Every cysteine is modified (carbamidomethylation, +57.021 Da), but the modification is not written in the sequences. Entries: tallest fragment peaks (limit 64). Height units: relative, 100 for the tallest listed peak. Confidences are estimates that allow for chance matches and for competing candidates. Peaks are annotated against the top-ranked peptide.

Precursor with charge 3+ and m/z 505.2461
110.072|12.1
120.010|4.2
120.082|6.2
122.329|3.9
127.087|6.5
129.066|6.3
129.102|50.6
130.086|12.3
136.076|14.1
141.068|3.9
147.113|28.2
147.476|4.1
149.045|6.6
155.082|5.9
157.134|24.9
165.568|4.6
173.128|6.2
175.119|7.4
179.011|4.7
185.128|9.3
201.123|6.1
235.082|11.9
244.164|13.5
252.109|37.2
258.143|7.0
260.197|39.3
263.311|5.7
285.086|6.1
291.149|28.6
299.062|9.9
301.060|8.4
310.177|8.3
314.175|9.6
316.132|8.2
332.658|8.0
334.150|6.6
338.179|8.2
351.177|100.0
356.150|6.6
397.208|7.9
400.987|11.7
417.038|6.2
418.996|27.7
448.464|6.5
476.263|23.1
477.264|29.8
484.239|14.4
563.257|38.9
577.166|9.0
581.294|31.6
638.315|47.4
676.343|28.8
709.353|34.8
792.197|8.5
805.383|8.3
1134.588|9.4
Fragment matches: 110.07 is imm H, 127.09 is int GP-CO, 129.07 is int AG, 129.10 is y1-H2O, 130.09 is y1-NH3, 136.08 is imm Y, 147.11 is y1, 155.08 is int GP, 235.08 is b2-NH3, 252.11 is b2, 291.15 is y5²⁺, 310.18 is y2, 334.15 is b3-NH3, 351.18 is b3, 397.21 is y3, 484.24 is y4, 563.26 is b5, 581.29 is y5, 638.32 is y6, 676.34 is b6, 709.35 is y7, 805.38 is b7
Peptide candidates:
- NHVPDLEAGPSSYK (prob. 99%)
Mods: none | Chemical formula: C66H100N18O23 | Calculated mass: 1512.7209 Da | Share of listed intensity explained: 60% | Cleavages seen: 11 of 13 | Taxon: Homo sapiens | Observed mass: 1512.716 Da

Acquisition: Source organism: Homo sapiens. Fragmentation = HCD.